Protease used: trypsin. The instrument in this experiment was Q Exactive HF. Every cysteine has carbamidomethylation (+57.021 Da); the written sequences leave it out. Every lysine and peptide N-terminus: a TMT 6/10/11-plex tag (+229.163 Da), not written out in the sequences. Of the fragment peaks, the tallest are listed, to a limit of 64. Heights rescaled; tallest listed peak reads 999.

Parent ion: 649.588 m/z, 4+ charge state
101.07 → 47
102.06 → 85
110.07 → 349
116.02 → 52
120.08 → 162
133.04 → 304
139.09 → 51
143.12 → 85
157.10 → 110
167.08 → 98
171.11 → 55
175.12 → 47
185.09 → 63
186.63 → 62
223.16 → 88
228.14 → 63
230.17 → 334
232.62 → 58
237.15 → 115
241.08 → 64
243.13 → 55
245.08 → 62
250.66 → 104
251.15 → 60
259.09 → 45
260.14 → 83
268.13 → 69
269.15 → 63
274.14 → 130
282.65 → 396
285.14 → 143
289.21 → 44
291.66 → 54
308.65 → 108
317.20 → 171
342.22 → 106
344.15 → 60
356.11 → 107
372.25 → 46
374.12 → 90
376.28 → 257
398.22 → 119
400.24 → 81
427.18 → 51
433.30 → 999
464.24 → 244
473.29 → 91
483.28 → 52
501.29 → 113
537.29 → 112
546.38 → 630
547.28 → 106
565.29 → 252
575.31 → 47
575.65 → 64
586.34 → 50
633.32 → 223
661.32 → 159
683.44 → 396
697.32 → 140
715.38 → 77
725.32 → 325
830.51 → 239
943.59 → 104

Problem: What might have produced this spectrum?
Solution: SM[Oxidation]TCPSTGLEEDVLFHIGK
Confidence in the match: 0.99

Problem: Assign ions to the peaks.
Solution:
433.30: y2
546.38: y3
683.44: y4
110.07: imm H
230.17: tag ion
725.32: b4
133.04: imm C(cam)
376.28: y1
565.29: b3
464.24: b2
830.51: y5
317.20: b1
120.08: imm F
661.32: b4-CH4SO
285.14: FH internal
697.32: a4
398.22: LFH internal
501.29: b3-CH4SO
537.29: a3
157.10: PS-CO internal
356.11: EED-H2O internal
547.28: b3-H2O
342.22: y4 2+
943.59: y6
167.08: PS-H2O internal
374.12: EED internal
223.16: HI-CO internal
102.06: imm E
143.12: GL-CO internal
400.24: b2-CH4SO
241.08: EE-H2O internal
185.09: PS internal
245.08: ED internal
344.15: EDV internal
251.15: HI internal
171.11: GL internal
243.13: LE internal
259.09: EE internal
289.21: a1

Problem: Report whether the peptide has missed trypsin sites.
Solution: Count: 0.

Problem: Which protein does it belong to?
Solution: 2-oxoglutarate dehydrogenase complex component E1 (Ogdh, Q60597), residues 601 to 619.